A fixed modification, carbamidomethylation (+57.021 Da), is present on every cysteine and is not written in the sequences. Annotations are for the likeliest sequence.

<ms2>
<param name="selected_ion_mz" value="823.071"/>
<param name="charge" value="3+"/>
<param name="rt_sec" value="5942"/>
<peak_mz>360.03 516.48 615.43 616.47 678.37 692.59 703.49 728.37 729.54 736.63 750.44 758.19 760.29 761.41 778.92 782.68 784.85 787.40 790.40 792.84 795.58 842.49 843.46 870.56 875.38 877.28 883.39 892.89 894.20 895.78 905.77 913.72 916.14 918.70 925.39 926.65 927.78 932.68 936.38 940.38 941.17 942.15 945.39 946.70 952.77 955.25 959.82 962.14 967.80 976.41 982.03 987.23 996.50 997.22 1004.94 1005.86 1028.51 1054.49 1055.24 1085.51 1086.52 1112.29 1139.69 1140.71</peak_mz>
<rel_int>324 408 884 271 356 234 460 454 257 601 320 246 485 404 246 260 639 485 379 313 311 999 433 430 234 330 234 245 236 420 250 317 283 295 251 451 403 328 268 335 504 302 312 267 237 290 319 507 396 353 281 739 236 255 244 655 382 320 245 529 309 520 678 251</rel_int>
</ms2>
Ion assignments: 360.03 y4+ or b3+, 516.48 y5+, 615.43 y6+, 616.47 y6+ isotope, 703.49 y18+++ or b17+++, 728.37 y7+, 729.54 y7+ isotope, 736.63 b18+++, 760.29 b19+++, 842.49 y8+, 843.46 y8+ isotope, 870.56 b14++, 940.38 y16++, 976.41 b16++, 1004.94 y17++, 1028.51 y9+, 1054.49 y18++ or b17++, 1085.51 y10+, 1086.52 y10+ isotope, 1112.29 y19++, 1139.69 b19++
Possible sequences:
* DEDVEKRFEAYGWNIVRVANG: firm, 99%
Modifications: none
Chemical formula: C109H163N31O35
Monoisotopic mass: 2466.1928 Da
Source protein: Probable transketolase (SPBC2G5.05, Q9URM2)
Location: 205-225
Protein's organism: Schizosaccharomyces pombe

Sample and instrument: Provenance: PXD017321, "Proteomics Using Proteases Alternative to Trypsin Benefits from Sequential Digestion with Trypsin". Origin (species): Schizosaccharomyces pombe OY26. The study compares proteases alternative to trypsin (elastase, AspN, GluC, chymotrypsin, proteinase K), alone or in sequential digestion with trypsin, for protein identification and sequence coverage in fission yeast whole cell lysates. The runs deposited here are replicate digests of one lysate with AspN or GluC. Proteolysis was carried out with Asp-N. Fragmentation was carried out by CID, with LTQ Orbitrap Elite as the instrument. Expect fragment mass errors of up to 0.5 m/z.